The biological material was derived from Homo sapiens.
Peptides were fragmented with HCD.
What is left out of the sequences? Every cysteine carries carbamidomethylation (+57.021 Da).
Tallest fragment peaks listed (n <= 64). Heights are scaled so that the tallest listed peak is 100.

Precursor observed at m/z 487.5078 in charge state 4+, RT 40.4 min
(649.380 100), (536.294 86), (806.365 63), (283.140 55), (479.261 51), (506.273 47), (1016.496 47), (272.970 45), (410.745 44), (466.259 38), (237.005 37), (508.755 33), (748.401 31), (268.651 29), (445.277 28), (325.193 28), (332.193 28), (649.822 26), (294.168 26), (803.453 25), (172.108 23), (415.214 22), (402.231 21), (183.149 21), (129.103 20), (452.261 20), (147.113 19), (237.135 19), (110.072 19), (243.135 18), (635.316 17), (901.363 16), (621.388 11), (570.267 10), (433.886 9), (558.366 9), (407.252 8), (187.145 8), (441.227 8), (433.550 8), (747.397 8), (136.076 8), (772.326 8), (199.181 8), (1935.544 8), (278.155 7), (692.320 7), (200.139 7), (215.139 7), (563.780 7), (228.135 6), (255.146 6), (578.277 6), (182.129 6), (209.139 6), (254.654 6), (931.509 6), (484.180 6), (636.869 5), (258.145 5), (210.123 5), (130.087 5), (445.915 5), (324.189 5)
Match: RHLELPGQPLNNYHMK
Match probability: 0.99
Mods: none; Formula: C86H135N27O23S; Calculated mass: 1945.9945 Da; Precursor error: +3.9 ppm; Share of listed intensity explained: 62%; Order taken from the database: R1-H2, P6-G7, P9-L10
Assigned peaks: y1 147.11, y2 278.16, y3 415.21, y4 578.28, y5 692.32, y6 806.37, y8 1016.50, y8^2 508.76, y11^2 649.82, y11^3 433.55, b2 294.17, b3 407.25, b4 536.29, b4^2 268.65, b5 649.38, b5^2 325.19, b7 803.45, b7^2 402.23, b8 931.51, b8^2 466.26, y1-H2O 129.10, y1-NH3 130.09, b9-NH3^2 506.27, a5 621.39, internal-LN-CO 200.14, internal-LE-CO 215.14, internal-LN 228.14, internal-LE 243.14, internal-PGQ 283.14, imm H 110.07, imm Y 136.08, y11^3 M+1 433.89